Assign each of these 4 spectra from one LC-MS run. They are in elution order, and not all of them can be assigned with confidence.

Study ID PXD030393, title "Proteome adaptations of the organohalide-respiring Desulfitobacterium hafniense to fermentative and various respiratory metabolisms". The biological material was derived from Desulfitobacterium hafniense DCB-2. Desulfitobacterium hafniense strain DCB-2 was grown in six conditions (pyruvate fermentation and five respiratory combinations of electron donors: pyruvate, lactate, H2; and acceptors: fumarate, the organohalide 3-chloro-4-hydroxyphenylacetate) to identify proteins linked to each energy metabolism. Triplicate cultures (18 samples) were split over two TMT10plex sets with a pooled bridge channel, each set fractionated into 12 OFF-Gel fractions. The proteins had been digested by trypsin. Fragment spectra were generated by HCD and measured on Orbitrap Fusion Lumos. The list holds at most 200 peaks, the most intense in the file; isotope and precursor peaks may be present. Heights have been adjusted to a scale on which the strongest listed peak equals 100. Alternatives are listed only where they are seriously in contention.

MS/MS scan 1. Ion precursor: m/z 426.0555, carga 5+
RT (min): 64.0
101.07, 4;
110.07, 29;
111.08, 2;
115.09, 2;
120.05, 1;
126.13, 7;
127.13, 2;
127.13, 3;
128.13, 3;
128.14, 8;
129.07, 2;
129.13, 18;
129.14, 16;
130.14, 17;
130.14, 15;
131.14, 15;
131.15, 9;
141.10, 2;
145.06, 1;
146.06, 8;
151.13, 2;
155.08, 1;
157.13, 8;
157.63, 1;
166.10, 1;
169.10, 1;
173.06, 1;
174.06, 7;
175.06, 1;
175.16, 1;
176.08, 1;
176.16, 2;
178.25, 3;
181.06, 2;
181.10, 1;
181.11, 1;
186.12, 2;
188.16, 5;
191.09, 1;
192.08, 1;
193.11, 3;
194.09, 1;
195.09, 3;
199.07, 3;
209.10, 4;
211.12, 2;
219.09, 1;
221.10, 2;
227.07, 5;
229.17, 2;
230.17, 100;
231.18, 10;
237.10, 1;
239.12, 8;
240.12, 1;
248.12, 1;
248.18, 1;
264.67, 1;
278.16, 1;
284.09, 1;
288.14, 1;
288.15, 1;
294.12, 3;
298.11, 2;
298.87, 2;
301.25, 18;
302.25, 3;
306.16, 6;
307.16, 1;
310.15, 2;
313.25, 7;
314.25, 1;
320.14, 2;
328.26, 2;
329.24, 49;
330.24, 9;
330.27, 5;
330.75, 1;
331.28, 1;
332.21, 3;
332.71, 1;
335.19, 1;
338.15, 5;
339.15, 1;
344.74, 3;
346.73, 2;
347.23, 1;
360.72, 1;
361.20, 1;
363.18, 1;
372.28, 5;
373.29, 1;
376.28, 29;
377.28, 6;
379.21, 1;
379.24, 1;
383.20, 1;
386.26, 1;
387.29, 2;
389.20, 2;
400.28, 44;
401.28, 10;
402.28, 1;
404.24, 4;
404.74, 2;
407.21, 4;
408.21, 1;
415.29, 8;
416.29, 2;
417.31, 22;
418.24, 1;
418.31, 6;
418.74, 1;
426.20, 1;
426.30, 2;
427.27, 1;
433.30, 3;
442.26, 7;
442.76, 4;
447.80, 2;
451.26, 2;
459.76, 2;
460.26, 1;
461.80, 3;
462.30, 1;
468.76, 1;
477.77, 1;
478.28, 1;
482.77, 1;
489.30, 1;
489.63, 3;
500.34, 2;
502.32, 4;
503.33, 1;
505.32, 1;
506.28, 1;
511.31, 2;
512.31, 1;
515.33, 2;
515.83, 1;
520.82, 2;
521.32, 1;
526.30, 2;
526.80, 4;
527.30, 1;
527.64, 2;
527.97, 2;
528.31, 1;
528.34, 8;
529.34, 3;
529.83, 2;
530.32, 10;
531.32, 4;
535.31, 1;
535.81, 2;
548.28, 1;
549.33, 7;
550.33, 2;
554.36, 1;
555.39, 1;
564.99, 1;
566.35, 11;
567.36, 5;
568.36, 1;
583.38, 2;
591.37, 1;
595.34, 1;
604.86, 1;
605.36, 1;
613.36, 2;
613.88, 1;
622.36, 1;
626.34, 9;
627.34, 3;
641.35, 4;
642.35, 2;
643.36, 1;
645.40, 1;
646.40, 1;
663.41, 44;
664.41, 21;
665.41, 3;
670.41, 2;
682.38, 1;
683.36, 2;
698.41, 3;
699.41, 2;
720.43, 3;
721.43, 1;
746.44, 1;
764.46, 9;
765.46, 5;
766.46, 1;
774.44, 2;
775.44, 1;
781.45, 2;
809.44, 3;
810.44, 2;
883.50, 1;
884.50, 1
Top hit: [+229.1629]-VAQDGK[+229.1629]PAHTPW[+3.9949]K[+229.1629]
ID confidence: 90%
Error: +7.4 ppm; Matched intensity: 73%; Backbone bonds with an ion: 9 of 12; From protein: Bifunctional purine biosynthesis protein PurH (purH, B8FP05); Location: 358-370; Order taken from the database: D4-K6, P7-A8
Ions assigned:
101.07 immonium Q
110.07 immonium H
111.08 immonium H iso1
126.13 reporter ion
127.13 reporter ion
127.13 reporter ion
128.13 reporter ion
128.14 reporter ion
129.13 reporter ion
129.14 reporter ion
130.14 reporter ion
130.14 reporter ion
131.14 reporter ion
131.15 reporter ion
141.10 int PA-CO
145.06 int DG-CO
169.10 int PA
173.06 int DG
181.11 int AH-CO
209.10 int AH
211.12 int HT-CO
221.10 int HT-H2O
230.17 cleaved tag
231.18 cleaved tag iso1
239.12 int HT
240.12 int HT iso1
288.14 int PW[+3.9949]
301.25 a1
302.25 a1 iso1
306.16 int PAH
307.16 int PAH iso1
310.15 int AHT
329.24 b1
330.24 b1 iso1
332.21 y3(2+)
332.71 y3(2+) iso1
372.28 a2
373.29 a2 iso1
376.28 y1
377.28 y1 iso1
387.29 int GK[+229.1629]-CO
400.28 b2
401.28 b2 iso1
402.28 b2 iso2
407.21 int PAHT
408.21 int PAHT iso1
415.29 int GK[+229.1629]
416.29 int GK[+229.1629] iso1
442.26 y5-H2O(2+)
442.76 y5-H2O(2+) iso1
451.26 y5(2+)
477.77 y6-H2O(2+)
478.28 y6-H2O(2+) iso1
500.34 a3
511.31 b3-NH3
520.82 b6-NH3(2+)
521.32 b6-NH3(2+) iso1
526.30 y7-H2O(2+)
528.34 b3
529.34 b3 iso1
530.32 int DGK[+229.1629]
531.32 int DGK[+229.1629] iso1
535.31 y7(2+)
549.33 y2-NH3
550.33 y2-NH3 iso1
566.35 y2
567.36 y2 iso1
568.36 y2 iso2
583.38 int GK[+229.1629]PA
604.86 b8-NH3(2+)
605.36 b8-NH3(2+) iso1
626.34 b4-NH3
627.34 b4-NH3 iso1
645.40 y3-H2O
646.40 y3-H2O iso1
663.41 y3
664.41 y3 iso1
665.41 y3 iso2
682.38 b5-H2O
683.36 b5-NH3
746.44 y4-H2O
764.46 y4
765.46 y4 iso1
766.46 y4 iso2
883.50 y5-H2O
884.50 y5-H2O iso1

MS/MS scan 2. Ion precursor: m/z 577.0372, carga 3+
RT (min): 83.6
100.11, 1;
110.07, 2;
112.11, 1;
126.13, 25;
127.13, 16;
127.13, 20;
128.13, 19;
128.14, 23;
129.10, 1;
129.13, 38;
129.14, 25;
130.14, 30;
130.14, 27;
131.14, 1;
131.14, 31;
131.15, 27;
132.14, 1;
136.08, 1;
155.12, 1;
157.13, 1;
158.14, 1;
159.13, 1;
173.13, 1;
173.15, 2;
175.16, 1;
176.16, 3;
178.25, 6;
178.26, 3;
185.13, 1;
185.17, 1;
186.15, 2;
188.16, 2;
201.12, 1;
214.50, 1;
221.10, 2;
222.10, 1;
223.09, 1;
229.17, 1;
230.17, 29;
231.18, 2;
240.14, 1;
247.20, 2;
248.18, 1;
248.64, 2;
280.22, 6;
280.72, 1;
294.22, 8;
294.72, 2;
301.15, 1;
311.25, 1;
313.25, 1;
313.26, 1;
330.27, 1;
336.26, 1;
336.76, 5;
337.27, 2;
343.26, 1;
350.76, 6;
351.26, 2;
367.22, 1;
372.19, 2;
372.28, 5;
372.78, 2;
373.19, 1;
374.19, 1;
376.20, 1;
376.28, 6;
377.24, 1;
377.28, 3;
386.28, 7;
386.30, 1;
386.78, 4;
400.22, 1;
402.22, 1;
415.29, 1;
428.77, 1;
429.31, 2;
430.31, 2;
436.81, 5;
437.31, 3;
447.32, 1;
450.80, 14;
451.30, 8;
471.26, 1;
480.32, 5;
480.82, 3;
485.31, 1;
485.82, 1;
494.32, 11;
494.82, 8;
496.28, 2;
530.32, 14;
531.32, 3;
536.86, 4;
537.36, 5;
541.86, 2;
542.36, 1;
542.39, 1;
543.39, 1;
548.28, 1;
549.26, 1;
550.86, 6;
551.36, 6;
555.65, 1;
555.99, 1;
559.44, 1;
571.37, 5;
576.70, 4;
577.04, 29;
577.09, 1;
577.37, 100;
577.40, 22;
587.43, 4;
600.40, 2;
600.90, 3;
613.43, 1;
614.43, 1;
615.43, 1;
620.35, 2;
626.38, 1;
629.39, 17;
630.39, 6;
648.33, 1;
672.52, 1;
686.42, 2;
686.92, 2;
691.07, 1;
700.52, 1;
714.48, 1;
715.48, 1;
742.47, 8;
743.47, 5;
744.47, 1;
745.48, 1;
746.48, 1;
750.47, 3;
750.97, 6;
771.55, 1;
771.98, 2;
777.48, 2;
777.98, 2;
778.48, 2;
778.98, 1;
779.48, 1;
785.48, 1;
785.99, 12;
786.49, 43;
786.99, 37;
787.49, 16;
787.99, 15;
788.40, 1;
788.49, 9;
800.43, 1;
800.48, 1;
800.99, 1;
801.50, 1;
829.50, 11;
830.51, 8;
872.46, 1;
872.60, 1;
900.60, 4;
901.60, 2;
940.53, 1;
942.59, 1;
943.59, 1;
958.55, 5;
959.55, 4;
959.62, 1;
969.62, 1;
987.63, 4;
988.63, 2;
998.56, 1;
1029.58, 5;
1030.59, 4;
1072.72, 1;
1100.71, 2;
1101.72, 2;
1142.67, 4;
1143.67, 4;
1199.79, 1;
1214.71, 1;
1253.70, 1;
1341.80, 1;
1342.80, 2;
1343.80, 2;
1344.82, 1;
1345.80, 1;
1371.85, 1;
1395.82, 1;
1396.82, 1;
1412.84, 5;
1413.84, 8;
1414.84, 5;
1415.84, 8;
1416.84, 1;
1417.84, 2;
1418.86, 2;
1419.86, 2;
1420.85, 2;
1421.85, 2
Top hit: [+229.1629]-K[+229.1629]LAESLVN[-17.0265]GK[+229.1629]
ID confidence: 75%
Ions assigned:
126.13 reporter ion
127.13 reporter ion
127.13 reporter ion
128.13 reporter ion
128.14 reporter ion
129.13 reporter ion
129.14 reporter ion
130.14 reporter ion
130.14 reporter ion
131.14 reporter ion
131.14 reporter ion
131.15 reporter ion
132.14 reporter ion iso1
230.17 cleaved tag
231.18 cleaved tag iso1
294.22 b1(2+)
294.72 b1(2+) iso1
350.76 b2(2+)
351.26 b2(2+) iso1
376.28 y1
377.28 y1 iso1
386.28 b3(2+)
386.78 b3(2+) iso1
415.29 y2-H2O
450.80 b4(2+)
451.30 b4(2+) iso1
471.26 y7-NH3(2+)
485.31 b5-H2O(2+)
485.82 b5-H2O(2+) iso1
494.32 b5(2+)
494.82 b5(2+) iso1
530.32 y3
531.32 y3 iso1
541.86 b6-H2O(2+)
542.36 b6-H2O(2+) iso1
550.86 b6(2+)
551.36 b6(2+) iso1
559.44 a1
577.04 p(3+)
587.43 b1
600.40 b7(2+)
629.39 y4
630.39 y4 iso1
672.52 a2
700.52 b2
742.47 y5
743.47 y5 iso1
744.47 y5 iso2
771.55 b3
829.50 y6
830.51 y6 iso1
872.60 a4
900.60 b4
901.60 b4 iso1
940.53 y7-H2O
958.55 y7
959.55 y7 iso1
969.62 b5-H2O
987.63 b5
988.63 b5 iso1
1029.58 y8
1030.59 y8 iso1
1072.72 a6
1100.71 b6
1101.72 b6 iso1
1142.67 y9
1143.67 y9 iso1
1199.79 b7

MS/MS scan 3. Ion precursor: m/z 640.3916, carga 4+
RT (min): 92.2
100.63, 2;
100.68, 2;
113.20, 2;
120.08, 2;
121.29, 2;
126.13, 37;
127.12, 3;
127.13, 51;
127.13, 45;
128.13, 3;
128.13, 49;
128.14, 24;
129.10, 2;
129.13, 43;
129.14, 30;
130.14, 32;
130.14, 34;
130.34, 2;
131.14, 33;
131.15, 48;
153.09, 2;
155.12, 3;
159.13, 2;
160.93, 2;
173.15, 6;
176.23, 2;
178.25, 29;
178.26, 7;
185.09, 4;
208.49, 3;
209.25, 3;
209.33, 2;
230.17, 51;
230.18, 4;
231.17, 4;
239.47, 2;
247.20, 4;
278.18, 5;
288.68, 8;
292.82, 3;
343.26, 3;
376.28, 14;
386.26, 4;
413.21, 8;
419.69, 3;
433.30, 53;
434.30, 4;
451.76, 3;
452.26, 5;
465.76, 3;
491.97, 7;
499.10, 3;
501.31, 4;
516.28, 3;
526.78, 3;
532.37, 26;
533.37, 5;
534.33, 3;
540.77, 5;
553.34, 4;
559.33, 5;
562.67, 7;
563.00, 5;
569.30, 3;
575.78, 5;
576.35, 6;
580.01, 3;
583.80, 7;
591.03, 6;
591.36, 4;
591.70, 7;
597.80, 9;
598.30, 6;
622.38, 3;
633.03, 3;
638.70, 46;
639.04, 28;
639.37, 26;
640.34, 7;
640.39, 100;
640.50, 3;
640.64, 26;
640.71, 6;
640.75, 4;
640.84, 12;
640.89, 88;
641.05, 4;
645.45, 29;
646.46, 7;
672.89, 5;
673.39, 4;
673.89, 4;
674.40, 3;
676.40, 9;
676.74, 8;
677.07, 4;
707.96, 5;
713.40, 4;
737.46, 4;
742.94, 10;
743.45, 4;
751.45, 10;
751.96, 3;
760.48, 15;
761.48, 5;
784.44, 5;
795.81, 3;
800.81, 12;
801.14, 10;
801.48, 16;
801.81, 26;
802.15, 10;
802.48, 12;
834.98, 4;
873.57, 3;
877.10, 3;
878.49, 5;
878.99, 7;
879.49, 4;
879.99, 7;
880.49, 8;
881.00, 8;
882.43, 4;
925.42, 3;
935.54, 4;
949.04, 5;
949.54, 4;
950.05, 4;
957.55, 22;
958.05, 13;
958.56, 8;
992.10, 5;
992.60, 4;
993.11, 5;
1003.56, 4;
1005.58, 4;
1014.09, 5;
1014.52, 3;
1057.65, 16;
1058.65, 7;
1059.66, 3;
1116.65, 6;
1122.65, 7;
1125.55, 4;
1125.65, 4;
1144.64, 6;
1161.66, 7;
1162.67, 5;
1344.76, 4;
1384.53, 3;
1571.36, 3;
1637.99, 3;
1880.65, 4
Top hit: [+229.1629]-W[+3.9949]RPGAETLK[+229.1629]PSLDLVGK[+229.1629]
ID confidence: 90%
Error: +6.7 ppm; Matched intensity: 68%; Backbone bonds with an ion: 11 of 16; From protein: Alkyl hydroperoxide reductase C (Dhaf_0476, B8FTZ4); Location: 170-186; Order taken from the database: W1-R2, P3-E6, P10-S11
Ions assigned:
126.13 reporter ion
127.12 reporter ion
127.13 reporter ion
127.13 reporter ion
128.13 reporter ion
128.13 reporter ion
128.14 reporter ion
129.13 reporter ion
129.14 reporter ion
130.14 reporter ion
130.14 reporter ion
131.14 reporter ion
131.15 reporter ion
185.09 int PS
230.17 cleaved tag
231.17 cleaved tag iso1
288.68 b2(2+)
376.28 y1
413.21 int PSLD
433.30 y2
434.30 y2 iso1
465.76 b6(2+)
501.31 b9(3+)
516.28 b7(2+)
532.37 y3
533.37 y3 iso1
559.33 b2-NH3
562.67 b11(3+)
563.00 b11(3+) iso1
576.35 b2
638.70 b13(3+)
639.04 b13(3+) iso1
639.37 b13(3+) iso2
640.39 p(4+)
640.64 p(4+) iso1
645.45 y4
646.46 y4 iso1
676.40 b14(3+)
676.74 b14(3+) iso1
677.07 b14(3+) iso2
707.96 y9(2+)
713.40 b4-NH3
742.94 b9-NH3(2+)
743.45 b9-NH3(2+) iso1
751.45 b9(2+)
751.96 b9(2+) iso1
760.48 y5
761.48 y5 iso1
784.44 b5-NH3
834.98 b11-NH3(2+)
873.57 y6
949.04 b13-NH3(2+)
949.54 b13-NH3(2+) iso1
950.05 b13-NH3(2+) iso2
957.55 b13(2+)
958.05 b13(2+) iso1
958.56 b13(2+) iso2
992.10 y15(2+)
992.60 y15(2+) iso1
993.11 y15(2+) iso2
1005.58 b14-NH3(2+)
1014.09 b14(2+)
1014.52 b7-NH3
1057.65 y8
1058.65 y8 iso1
1059.66 y8 iso2
1116.65 a8
1144.64 b8

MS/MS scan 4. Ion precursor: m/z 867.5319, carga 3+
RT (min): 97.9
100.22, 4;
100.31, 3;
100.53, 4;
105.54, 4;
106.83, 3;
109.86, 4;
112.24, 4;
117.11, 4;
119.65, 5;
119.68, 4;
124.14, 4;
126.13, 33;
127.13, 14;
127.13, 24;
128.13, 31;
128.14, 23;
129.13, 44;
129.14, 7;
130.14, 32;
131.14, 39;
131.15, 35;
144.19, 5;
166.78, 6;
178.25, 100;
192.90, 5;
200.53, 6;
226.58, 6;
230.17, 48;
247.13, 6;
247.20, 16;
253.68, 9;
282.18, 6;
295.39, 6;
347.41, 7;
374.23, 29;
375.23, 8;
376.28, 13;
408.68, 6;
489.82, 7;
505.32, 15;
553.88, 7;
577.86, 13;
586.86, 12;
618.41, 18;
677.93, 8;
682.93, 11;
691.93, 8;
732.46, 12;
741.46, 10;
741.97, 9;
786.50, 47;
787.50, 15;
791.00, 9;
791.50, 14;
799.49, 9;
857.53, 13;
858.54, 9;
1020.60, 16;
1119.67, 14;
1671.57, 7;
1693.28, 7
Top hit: no reliable match